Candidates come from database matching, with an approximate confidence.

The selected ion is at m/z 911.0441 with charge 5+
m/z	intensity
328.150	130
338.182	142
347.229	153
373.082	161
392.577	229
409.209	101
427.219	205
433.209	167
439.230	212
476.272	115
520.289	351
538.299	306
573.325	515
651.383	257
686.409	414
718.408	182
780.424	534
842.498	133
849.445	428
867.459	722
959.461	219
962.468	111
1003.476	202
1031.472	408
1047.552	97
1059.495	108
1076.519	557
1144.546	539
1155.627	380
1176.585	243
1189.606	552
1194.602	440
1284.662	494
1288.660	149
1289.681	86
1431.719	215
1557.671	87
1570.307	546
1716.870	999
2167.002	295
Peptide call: SIHTVLESPTEPVTEYNFSSNESHFTSELVLNEDNKEVTK
P(correct): 90%
Modifications: none
Chemical formula: C198H304N50O73
Monoisotopic mass: 4550.1613 Da
Precursor mass error: +5.0 ppm
Bonds covered: 12 of 39
Peak assignments: 867.459 -> b8, 1076.519 -> y9, 1189.606 -> y10, 780.424 -> b7, 1194.602 -> b11, 849.445 -> b8-H2O, 520.289 -> b5-H2O, 538.299 -> b5, 651.383 -> b6, 1176.585 -> b11-H2O, 439.230 -> b4, 427.219 -> internal-LESP, 718.408 -> y6, 347.229 -> y3, 338.182 -> b3, 328.150 -> internal-PTE, 476.272 -> y4, 1059.495 -> y9-NH3, 1047.552 -> b10-H2O

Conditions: The sample was obtained from Schistosoma mansoni. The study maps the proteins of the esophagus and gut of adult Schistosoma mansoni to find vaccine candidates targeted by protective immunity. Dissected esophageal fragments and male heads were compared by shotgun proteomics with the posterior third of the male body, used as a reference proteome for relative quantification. Sample conditions: material: esophageal fragment; time: adult, 45 days after mouse infection. The digest was prepared with trypsin.